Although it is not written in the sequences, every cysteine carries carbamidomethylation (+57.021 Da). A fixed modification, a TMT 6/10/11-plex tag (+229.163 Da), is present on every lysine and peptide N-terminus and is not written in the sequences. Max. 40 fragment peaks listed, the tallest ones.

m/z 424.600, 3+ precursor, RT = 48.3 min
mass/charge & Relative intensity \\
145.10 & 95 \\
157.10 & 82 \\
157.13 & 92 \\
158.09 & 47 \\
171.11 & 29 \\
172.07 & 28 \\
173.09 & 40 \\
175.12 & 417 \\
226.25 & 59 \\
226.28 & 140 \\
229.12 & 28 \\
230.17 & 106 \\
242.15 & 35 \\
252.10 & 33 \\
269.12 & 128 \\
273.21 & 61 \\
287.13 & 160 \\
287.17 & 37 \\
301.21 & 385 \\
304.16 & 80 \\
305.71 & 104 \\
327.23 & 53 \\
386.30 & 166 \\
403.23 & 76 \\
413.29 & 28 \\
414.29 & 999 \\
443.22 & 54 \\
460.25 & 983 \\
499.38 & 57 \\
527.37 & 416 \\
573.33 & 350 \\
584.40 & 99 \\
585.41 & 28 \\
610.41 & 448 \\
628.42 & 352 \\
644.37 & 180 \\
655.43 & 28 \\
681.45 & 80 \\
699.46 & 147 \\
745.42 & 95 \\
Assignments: 175.12: y1 +R, 304.16: y2 +E, 403.23: y3 +V, 460.25: y4 +G, 573.33: y5 +L, 287.17: y5++, 644.37: y6 +A, 745.42: y7 +T, 301.21: b1 +A, 414.29: b2 +I, 527.37: b3 +I, 628.42: b4 +T, 699.46: b5 +A, 158.09: y1-NH3, 287.13: y2-NH3, 443.22: y4-NH3, 610.41: b4-H2O, 681.45: b5-H2O, 273.21: a1, 386.30: a2, 499.38: a3, 145.10: internal-TA-CO, 157.10: internal-GV, 171.11: internal-LG, 173.09: internal-TA, 229.12: internal-VE, 242.15: internal-ALG, 230.17: tag ion
Possible peptides:
1. AIITALGVER [confident, 99%]
Mods: only the fixed ones
Intensity explained: 88%
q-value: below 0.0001
From protein: Stalled ribosome sensor GCN1 (GCN1, Q92616)
Organism: Homo sapiens
Measured neutral mass: 1270.778 Da
Stretches of unproven order: none

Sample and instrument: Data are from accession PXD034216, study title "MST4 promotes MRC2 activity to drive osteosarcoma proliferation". Species: Homo sapiens. Experimental condition: strain: SaOS-2; material: osteosarcoma cells; tmt mix: MST4 overexpression and empty vector control, three replicates each. Digest: trypsin. MS instrument: Orbitrap Fusion | fragmentation: HCD.